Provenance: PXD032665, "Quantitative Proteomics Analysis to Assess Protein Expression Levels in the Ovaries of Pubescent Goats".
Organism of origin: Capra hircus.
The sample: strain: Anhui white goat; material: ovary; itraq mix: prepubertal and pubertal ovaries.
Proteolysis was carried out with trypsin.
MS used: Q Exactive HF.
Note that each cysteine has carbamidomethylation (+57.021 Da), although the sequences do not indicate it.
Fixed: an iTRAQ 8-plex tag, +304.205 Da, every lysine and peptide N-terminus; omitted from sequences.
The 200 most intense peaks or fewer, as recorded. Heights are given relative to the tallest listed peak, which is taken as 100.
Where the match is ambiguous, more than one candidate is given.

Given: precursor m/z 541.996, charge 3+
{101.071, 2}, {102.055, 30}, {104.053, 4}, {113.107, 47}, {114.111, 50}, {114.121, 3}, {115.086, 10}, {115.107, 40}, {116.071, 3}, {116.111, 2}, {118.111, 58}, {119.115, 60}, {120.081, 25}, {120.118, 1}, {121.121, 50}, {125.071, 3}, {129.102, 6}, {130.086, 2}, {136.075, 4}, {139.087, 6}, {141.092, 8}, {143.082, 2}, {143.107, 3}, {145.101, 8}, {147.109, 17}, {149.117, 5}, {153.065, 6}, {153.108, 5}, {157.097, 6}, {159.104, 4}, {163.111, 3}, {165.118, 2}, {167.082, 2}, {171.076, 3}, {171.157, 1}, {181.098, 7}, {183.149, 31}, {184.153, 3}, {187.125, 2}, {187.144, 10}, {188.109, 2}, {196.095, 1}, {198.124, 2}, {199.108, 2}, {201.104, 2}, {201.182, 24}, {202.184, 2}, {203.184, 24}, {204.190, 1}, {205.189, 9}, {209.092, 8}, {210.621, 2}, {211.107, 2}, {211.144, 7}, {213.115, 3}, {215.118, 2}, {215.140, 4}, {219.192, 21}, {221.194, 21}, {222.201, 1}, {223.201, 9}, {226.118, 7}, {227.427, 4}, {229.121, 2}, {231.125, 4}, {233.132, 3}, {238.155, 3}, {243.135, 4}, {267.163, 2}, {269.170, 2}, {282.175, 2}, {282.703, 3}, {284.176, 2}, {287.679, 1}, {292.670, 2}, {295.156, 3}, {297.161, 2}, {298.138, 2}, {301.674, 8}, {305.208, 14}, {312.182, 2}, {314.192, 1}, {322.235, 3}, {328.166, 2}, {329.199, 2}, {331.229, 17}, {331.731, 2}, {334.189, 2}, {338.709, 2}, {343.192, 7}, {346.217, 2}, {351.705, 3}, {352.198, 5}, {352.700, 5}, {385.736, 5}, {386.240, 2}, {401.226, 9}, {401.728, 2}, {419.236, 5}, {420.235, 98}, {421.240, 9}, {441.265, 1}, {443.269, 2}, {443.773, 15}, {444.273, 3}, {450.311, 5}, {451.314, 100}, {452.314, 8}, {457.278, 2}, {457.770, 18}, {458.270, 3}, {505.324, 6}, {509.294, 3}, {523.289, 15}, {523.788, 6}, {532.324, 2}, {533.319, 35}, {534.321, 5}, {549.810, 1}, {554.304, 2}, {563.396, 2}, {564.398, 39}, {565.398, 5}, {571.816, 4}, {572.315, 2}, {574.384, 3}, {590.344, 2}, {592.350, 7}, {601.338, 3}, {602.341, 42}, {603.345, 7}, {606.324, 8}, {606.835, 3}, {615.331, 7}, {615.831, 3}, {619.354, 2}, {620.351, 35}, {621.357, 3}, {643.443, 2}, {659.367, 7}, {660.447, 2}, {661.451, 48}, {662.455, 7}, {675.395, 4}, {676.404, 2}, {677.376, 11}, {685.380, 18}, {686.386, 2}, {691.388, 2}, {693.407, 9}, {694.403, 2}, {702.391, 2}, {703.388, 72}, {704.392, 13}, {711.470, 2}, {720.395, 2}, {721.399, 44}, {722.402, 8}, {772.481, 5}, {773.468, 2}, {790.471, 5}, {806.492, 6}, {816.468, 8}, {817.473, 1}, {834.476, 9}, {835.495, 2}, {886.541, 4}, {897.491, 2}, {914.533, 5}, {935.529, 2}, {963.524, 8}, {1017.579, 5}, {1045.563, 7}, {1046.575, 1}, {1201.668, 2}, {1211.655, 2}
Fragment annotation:
| m/z | ion |
|---|---|
| 451.314 | y1 |
| 564.398 | y2 |
| 282.703 | y2^2 |
| 661.451 | y3 |
| 331.229 | y3^2 |
| 420.235 | b1 |
| 533.319 | b2 |
| 620.351 | b3 |
| 721.399 | b4 |
| 834.476 | b5 |
| 963.524 | b6 |
| 643.443 | y3-18 |
| 772.481 | y4-18 |
| 773.468 | y4-17 |
| 886.541 | y5-17 |
| 602.341 | b3-18 |
| 703.388 | b4-18 |
| 816.468 | b5-18 |
| 505.324 | a2 |
| 592.350 | a3 |
| 693.407 | a4 |
| 806.492 | a5 |
| 935.529 | a6 |
| 183.149 | internal PL-28 |
| 211.144 | internal PL |
| 102.055 | immonium E |
| 305.208 | intact tag |
| 113.107 | tag reporter |
| 114.111 | tag reporter |
| 114.121 | tag reporter |
| 115.107 | tag reporter |
| 116.111 | tag reporter |
| 118.111 | tag reporter |
| 119.115 | tag reporter |
| 120.118 | tag reporter |
| 121.121 | tag reporter |
| 184.153 | internal PL-28 M+1 |
| 331.731 | y3^2 M+1 |
| 421.240 | b1 M+1 |
| 452.314 | y1 M+1 |
| 534.321 | b2 M+1 |
| 565.398 | y2 M+1 |
| 603.345 | b3-18 M+1 |
| 621.357 | b3 M+1 |
| 662.455 | y3 M+1 |
| 722.402 | b4 M+1 |
| 817.473 | b5-18 M+1 |
First choice: DLSTIEPLK (0.65); alternatively DISTLEPLK (0.35)
Probable second peptide in the scan: NREPLMPSPQFIK/4 at m/z 542.06, with b3 704.392, y3 711.470, b5 914.533, b6 1045.563